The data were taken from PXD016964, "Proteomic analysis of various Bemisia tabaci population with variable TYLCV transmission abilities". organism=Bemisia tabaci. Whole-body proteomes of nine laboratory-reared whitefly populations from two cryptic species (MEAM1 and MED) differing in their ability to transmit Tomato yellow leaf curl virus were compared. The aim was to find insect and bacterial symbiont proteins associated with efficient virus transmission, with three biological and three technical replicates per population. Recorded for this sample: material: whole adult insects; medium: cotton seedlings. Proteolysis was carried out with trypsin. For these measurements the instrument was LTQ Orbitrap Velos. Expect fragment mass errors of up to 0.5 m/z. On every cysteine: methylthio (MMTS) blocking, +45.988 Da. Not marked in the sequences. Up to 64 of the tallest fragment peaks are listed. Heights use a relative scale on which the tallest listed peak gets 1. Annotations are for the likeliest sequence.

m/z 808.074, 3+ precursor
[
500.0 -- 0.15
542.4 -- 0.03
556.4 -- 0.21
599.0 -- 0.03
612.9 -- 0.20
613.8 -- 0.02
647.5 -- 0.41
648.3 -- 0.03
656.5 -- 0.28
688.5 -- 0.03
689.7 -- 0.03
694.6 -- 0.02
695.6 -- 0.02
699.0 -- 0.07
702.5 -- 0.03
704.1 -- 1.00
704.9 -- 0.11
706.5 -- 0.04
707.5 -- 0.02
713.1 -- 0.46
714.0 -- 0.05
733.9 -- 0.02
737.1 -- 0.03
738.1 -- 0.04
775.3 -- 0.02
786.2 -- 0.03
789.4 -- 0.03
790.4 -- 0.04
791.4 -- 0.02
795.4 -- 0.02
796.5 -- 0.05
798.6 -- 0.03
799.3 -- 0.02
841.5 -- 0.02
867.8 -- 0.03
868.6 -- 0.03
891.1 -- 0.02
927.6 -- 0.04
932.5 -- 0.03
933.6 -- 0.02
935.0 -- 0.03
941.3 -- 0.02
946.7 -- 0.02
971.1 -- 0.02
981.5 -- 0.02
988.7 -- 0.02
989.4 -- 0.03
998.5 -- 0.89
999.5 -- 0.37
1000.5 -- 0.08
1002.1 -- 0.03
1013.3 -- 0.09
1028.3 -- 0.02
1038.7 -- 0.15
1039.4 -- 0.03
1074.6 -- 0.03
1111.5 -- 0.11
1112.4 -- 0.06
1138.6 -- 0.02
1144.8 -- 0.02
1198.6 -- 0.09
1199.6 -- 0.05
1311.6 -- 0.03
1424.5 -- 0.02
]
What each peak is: 688.5 = y6, 998.5 = y9 +PNV, 1198.6 = y11 +SL, 941.3 = b8, 612.9 = b11^2 +GIL, 1424.5 = b13 +SL, 932.5 = b17^2, 1038.7 = b19^2 +LV, 1138.6 = b21^2 +AE, 500.0 = b9^2 or y9^2, 556.4 = b10^2 or y10^2, 647.5 = b12-H2O^2 or y12-H2O^2, 656.5 = y12^2 or b12^2, 704.1 = b13-H2O^2 or y13-H2O^2, 713.1 = y13^2 or b13^2, 1111.5 = b10 or y10, 999.5 = y9 isotope, 1199.6 = y11 isotope
Putative IDs:
  AHFHMDDSGILSLPNVELVAEK | 0.99
PTMs: none
Monoisotopic mass: 2421.1998 Da
Share of listed intensity explained: 75%
Backbone bonds with an ion: 7 of 21
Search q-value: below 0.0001
Species: Bemisia tabaci
Neutral mass: 2421.200 Da
Residues whose order the peaks leave open: A1-S8, G9-L11, S12-L13, P14-V16, L18-V19, A20-E21